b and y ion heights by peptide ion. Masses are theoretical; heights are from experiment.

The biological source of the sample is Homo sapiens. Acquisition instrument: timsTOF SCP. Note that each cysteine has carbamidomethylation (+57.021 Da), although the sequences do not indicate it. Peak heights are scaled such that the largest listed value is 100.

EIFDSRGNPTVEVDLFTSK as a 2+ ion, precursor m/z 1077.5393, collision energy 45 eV
(335.193,72) "y3"
(390.202,100) "b3"
(482.261,97) "y4"
(595.345,25) "y5"
(710.372,61) "y6"
(805.384,39) "b7"
(919.427,74) "b8"
(938.483,25) "y8"
(1235.652,8) "y11"

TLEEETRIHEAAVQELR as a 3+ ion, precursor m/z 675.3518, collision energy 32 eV
(344.182,71) "b3"
(430.211,78) "b7++"
(458.248,50) "y8++"
(555.283,72) "b9++"
(619.804,55) "b10++"
(644.373,40) "y5"
(690.841,79) "b12++"
(711.894,82) "y12++"
(715.410,80) "y6"
(776.416,63) "y13++"
(786.447,16) "y7"
(859.416,15) "b7"
(868.926,77) "b15++"
(905.458,100) "y15++"
(915.489,8) "y8"

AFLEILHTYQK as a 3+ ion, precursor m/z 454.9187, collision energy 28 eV
(275.171,42) "y2"
(395.216,74) "y6++"
(451.758,74) "y7++"
(516.280,72) "y8++"
(572.822,100) "y9++"
(676.341,9) "y5"
(789.425,19) "y6"
(902.509,54) "y7"
(1031.552,71) "y8"

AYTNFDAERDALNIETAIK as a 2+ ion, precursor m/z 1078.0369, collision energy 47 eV
(331.234,100) "y3"
(432.282,56) "y4"
(561.324,77) "y5"
(712.294,34) "b6"
(788.451,44) "y7"
(1087.599,18) "y10"
(1443.780,6) "y13"

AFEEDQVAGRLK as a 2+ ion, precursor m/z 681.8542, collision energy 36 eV
(348.155,75) "b3"
(416.298,72) "y3"
(473.319,100) "y4"
(477.198,66) "b4"
(544.357,94) "y5"
(592.225,79) "b5"
(643.425,50) "y6"
(720.284,76) "b6"
(771.484,68) "y7"
(819.352,72) "b7"
(886.510,37) "y8"
(1015.553,73) "y9"
(1144.596,40) "y10"